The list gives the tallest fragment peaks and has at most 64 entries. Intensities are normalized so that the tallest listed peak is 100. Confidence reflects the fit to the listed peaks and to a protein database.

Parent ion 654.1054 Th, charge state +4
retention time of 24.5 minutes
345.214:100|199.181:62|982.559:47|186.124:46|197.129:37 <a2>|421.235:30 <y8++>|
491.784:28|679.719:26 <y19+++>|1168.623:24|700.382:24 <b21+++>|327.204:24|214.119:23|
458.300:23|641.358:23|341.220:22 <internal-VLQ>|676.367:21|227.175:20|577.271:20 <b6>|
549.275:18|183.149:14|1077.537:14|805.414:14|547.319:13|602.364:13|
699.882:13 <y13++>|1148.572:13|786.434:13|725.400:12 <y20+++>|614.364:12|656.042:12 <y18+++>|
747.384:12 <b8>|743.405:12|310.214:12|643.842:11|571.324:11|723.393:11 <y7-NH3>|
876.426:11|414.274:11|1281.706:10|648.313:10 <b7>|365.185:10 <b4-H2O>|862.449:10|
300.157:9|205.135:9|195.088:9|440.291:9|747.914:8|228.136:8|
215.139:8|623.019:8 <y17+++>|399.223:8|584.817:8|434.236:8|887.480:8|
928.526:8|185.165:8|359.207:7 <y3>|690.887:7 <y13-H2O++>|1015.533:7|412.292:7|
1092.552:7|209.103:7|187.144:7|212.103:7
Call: [-17.0265]-QLGTGHAVLQARPIFAETPAGRPSR
ID confidence: 90%
Calculated monoisotopic mass: 2612.3936 Da
Precursor mass error: -0.4 ppm
Explained intensity: 25%
Bonds covered: 8 of 24
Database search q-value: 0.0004
Organism: Nitrospira moscoviensis
Measured neutral mass: 2612.392 Da
Residues the ladder does not order: Q1-G5, L9-R12, P13-E17, T18-G21, P23-R25
Likely also present: GFTDRMITLGKEGTLPAR, 3+, precursor 655.02. Ions: 614.364 is y6; 743.405 is y7; 928.526 is y9; 1092.552 is b10

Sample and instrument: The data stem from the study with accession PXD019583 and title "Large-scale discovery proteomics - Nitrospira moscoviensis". Species: Nitrospira moscoviensis. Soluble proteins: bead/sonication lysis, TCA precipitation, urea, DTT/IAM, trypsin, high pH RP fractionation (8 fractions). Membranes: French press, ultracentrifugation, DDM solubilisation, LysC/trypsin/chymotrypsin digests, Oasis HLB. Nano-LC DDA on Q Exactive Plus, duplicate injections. The digestion used trypsin.